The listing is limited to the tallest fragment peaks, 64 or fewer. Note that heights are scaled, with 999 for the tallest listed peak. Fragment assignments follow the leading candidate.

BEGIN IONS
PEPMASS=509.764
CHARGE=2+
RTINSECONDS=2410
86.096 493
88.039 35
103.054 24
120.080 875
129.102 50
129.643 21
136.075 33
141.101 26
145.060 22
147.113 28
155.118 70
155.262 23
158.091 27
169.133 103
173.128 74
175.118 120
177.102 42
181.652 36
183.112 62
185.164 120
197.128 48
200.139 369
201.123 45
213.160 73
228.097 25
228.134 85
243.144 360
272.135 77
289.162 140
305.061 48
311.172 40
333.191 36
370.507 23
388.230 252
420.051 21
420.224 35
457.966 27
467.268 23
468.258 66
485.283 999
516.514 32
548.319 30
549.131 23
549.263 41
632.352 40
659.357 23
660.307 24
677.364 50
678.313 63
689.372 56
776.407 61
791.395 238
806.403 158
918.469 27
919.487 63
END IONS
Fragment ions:
- imm L/I, 86.096
- a2, 200.139
- y6, 791.395
- b2, 228.134
- y5, 678.313
- y1-H2O, 129.102
- y4, 549.263
- y2, 333.191
- y3, 420.224
- y1, 147.113
- y5-H2O, 660.307
Best candidate: NIIEESWK
Estimated probability: 99%
PTMs: none
Chemical formula: C46H71N11O15
Intensity explained: 24%
Bonds covered: 6 of 7
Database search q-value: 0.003
Neutral mass: 1017.513 Da

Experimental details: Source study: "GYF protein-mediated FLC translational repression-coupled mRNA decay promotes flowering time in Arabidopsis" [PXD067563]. Sample species: Arabidopsis thaliana. Conditions of this sample: material: seedlings; time: 1 week old; genotype: wild type; treatment: GFP-Trap pull-down; extract: GFP-Trap immunoprecipitate, on-bead digest. The protease here was trypsin. The instrument was Orbitrap Eclipse, and the fragmentation method was HCD.